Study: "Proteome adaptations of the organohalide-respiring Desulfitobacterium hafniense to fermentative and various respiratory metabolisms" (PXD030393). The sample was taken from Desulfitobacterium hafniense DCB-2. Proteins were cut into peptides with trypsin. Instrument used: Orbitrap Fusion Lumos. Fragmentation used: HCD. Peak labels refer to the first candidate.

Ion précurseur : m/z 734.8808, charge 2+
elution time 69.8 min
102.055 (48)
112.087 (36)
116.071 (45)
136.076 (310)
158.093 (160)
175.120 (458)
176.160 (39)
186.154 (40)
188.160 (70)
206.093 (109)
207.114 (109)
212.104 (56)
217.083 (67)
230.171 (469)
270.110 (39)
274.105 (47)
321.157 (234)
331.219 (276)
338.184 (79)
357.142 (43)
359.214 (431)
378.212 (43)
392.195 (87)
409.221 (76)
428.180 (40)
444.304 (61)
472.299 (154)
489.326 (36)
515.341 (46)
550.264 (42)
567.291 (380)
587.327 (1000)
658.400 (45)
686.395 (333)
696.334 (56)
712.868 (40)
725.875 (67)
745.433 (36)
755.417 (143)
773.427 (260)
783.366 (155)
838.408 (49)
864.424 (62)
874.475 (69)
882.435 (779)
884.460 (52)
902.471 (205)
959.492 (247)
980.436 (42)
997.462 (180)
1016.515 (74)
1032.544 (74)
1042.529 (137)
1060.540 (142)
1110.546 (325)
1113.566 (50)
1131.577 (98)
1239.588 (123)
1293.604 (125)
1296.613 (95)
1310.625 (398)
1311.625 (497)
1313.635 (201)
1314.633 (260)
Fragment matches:
175.12	y(1)
338.18	y(2)
409.22	y(3)
567.29	y(5)
696.33	y(6)
783.37	y(7)
882.44	y(8)
997.46	y(9)
1110.55	y(10)
359.21	b(1)
472.30	b(2)
587.33	b(3)
686.40	b(4)
773.43	b(5)
902.47	b(6)
959.49	b(7)
1060.54	b(8)
1131.58	b(9)
158.09	y(1)-NH3
321.16	y(2)-NH3
392.20	y(3)-NH3
550.26	y(5)-NH3
864.42	y(8)-H2O
980.44	y(9)-NH3
755.42	b(5)-H2O
884.46	b(6)-H2O
1042.53	b(8)-H2O
1113.57	b(9)-H2O
331.22	a(1)
444.30	a(2)
658.40	a(4)
745.43	a(5)
874.48	a(6)
1032.54	a(8)
725.88	parent-H2O^2
217.08	internal SE
274.11	internal SEG
102.06	imm E
112.09	imm R-NH3
136.08	imm Y
230.17	cleaved tag
Rank 1: (+229.16)-ELDVSEGTAYR - 99%
Modifications: a TMT 6/10/11-plex tag on the N-terminus
Elemental formula: C60[13C]4H102N15[15N]O23
Calculated mass: 1467.7408 Da
Matched intensity: 76%
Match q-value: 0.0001
Protein match: Putative signal transduction protein with CBS and DRTGG domains (Dhaf_2409, B8FTK3)
Protein's organism: Desulfitobacterium hafniense
Observed mass: 1467.747 Da
Stretches of unproven order: none